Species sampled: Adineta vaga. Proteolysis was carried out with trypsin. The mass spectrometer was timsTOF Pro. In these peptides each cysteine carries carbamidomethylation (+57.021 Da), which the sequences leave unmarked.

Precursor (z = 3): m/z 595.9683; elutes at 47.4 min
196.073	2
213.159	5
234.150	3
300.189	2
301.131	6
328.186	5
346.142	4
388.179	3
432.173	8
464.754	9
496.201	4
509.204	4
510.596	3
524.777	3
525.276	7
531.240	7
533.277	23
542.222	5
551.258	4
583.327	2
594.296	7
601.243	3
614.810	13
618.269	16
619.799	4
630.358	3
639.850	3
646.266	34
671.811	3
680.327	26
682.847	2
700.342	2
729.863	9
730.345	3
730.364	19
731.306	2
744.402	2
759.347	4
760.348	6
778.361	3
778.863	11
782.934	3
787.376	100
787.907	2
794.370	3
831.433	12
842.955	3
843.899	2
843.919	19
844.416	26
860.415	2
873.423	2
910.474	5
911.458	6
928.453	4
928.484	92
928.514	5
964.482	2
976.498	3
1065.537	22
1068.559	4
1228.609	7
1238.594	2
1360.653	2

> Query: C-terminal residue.
R, that is, arginine.

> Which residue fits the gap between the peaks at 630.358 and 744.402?
That is a gap of 114.044, so it matches asparagine (N) (residue mass 114.043).

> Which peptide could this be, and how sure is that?
1. VIDVMYHPSNNELVR: near certain, 99%

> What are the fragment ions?
213.159 is b(2), 300.189 is a(3), 301.131 is internal-YH, 328.186 is b(3), 346.142 is internal-DVM, 432.173 is internal-MYH, 509.204 is internal-DVMY, 531.240 is internal-VMYH, 533.277 is y(9)^2+, 542.222 is internal-PSNNE, 614.810 is y(10)^2+, 630.358 is y(5), 671.811 is y(11)-NH3^2+, 680.327 is y(11)^2+, 729.863 is y(12)^2+, 744.402 is y(6), 778.863 is y(13)-NH3^2+, 787.376 is y(13)^2+, 831.433 is y(7), 843.919 is y(14)^2+, 844.416 is y(14)^2+ 13C, 910.474 is y(8)-H2O, 911.458 is y(8)-NH3, 928.484 is y(8), 1065.537 is y(9), 1228.609 is y(10)

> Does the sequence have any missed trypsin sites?
Zero missed sites.

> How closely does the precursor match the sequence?
Since the calculated m/z is 595.9699, the error works out to -2.7 ppm.